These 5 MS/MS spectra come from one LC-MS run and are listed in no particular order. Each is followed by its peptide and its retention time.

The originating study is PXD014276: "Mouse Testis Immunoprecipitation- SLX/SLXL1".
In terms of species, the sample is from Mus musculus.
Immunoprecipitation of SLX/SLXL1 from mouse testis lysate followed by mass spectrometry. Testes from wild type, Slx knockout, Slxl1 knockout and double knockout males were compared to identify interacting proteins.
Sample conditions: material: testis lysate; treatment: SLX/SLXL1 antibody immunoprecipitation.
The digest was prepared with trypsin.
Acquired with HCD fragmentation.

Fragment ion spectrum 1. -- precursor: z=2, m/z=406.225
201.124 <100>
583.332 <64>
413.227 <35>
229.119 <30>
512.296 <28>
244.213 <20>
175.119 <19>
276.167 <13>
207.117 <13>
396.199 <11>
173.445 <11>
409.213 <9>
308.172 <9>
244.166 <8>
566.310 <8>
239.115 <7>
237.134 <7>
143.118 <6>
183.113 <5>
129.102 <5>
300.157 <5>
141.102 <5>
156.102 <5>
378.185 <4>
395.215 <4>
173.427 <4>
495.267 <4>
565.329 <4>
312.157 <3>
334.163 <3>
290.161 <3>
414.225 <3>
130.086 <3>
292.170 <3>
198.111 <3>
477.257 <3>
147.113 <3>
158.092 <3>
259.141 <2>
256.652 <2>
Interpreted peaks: y1-NH3 (158.092) | y1 (175.119) | a2 (201.124) | b2 (229.119) | VH internal (237.134) | HT internal (239.115) | y4(2+) (256.652) | y2-NH3 (259.141) | y2 (276.167) | y5(2+) (292.170) | b3 (300.157) | AVH internal (308.172) | y3-H2O (395.215) | y3-NH3 (396.199) | y3 (413.227) | y4-NH3 (495.267) | y4 (512.296) | y5-NH3 (566.310) | y5 (583.332)
Candidate: DLAVHTR
Confidence: secure, 99%
Alternative assignments: -
Eluted at 32.9 min

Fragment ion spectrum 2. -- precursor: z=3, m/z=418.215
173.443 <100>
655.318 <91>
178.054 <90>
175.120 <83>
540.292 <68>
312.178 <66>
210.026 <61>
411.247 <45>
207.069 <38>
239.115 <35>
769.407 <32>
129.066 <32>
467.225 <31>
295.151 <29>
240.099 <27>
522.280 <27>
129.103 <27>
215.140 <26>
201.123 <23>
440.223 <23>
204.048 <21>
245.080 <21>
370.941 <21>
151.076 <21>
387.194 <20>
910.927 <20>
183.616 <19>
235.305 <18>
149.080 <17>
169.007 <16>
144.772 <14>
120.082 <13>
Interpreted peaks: y1 (175.120) | b2-H2O (239.115) | b2-NH3 (240.099) | DE internal (245.080) | y2-NH3 (295.151) | y2 (312.178) | y3 (411.247) | y7-H2O(2+) (440.223) | b4-H2O (467.225) | y4-H2O (522.280) | y4 (540.292) | y5 (655.318)
Candidate: QQVELDEVHR
Confidence: secure, 99%
Alternative assignments: -
Eluted at 46.2 min

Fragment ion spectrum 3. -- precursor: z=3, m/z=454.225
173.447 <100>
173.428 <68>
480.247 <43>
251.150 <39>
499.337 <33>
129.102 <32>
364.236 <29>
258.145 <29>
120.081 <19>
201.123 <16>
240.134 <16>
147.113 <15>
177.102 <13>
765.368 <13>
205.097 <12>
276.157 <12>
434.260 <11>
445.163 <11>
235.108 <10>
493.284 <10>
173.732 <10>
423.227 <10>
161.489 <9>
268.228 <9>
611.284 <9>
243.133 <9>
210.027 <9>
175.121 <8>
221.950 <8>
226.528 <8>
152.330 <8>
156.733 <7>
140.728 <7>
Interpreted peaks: F immonium (120.081) | y1-H2O (129.102) | y1 (147.113) | b2 (251.150) | y2-H2O (258.145) | y2 (276.157) | b3 (364.236) | y3 (423.227) | y4 (480.247) | b4 (493.284) | y5 (611.284)
Candidate: LHLEQEMGFEK
Confidence: secure, 99%
Alternative assignments: -
Eluted at 73.0 min

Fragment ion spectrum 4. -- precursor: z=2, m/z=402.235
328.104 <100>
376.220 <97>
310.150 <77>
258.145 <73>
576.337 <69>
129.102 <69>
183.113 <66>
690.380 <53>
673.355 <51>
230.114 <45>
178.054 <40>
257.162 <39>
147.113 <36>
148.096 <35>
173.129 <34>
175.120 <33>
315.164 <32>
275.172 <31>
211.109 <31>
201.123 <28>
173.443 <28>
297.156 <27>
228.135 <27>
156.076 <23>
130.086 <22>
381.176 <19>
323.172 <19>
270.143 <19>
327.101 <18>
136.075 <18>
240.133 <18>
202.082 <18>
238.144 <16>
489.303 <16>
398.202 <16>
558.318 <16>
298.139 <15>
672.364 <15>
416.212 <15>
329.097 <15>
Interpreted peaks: y1-H2O (129.102) | y1-NH3 (130.086) | y1 (147.113) | SL-CO internal (173.129) | SL-H2O internal (183.113) | SL internal (201.123) | NS internal (202.082) | b2-NH3 (211.109) | b2 (228.135) | TQ internal (230.114) | y2-H2O (257.162) | y2-NH3 (258.145) | y2 (275.172) | b3-H2O (297.156) | b3-NH3 (298.139) | b3 (315.164) | y3 (376.220) | NSLT internal (416.212) | y4 (489.303) | y5 (576.337) | y6-H2O (672.364) | y6-NH3 (673.355) | y6 (690.380)
Candidate: LNSLTQK
Confidence: secure, 99%
Alternative assignments: -
Eluted at 33.0 min

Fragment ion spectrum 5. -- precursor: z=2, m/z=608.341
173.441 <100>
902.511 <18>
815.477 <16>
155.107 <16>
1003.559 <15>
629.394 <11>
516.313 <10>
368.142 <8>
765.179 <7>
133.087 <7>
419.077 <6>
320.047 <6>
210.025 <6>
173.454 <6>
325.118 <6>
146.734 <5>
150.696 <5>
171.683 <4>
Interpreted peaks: y4 (516.313) | y5 (629.394) | y6 (815.477) | y7 (902.511) | y8 (1003.559)
Candidate: (ac)-AVTSWLEVLR
Confidence: secure, 99%
Alternative assignments: -
Eluted at 147.3 min